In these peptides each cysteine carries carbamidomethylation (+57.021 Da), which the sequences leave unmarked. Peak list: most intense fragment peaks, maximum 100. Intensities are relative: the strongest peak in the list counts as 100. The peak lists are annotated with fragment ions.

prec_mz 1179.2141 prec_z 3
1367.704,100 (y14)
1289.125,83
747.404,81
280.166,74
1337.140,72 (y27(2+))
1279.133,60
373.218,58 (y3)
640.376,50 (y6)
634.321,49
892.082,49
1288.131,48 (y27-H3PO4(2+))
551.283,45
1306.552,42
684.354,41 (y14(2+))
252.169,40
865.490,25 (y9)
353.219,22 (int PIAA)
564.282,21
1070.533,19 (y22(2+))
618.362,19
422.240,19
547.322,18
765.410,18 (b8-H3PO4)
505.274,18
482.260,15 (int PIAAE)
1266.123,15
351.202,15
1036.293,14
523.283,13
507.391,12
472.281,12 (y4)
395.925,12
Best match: IT(ph)SPIAAEPPAT(ph)SPTTSAVTN(deam)GHGNHGPAPAVPTR
Match confidence: 0.60

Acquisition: Sample: Caenorhabditis elegans. The study asks how C. elegans encodes a learned salt concentration, and seeks neuronal targets of the kinase PKC-1. Neuron-specific proteins were biotinylated by pan-neuronal TurboID and enriched with streptavidin. Total and phosphopeptide profiles were then compared between pkc-1 loss-of-function mutants and worms expressing gain-of-function pkc-1 pan-neuronally, in triplicate. Recorded for this sample: material: whole animals, neuronal proteins labelled by TurboID; genotype: pan-neuronal pkc-1(A160E) gain of function; pan-neuronal TurboID; time: young adult; extract: streptavidin-enriched proteins, phosphopeptides. Enzyme used for proteolysis: trypsin. Instrument: Q Exactive HF; fragmentation: HCD.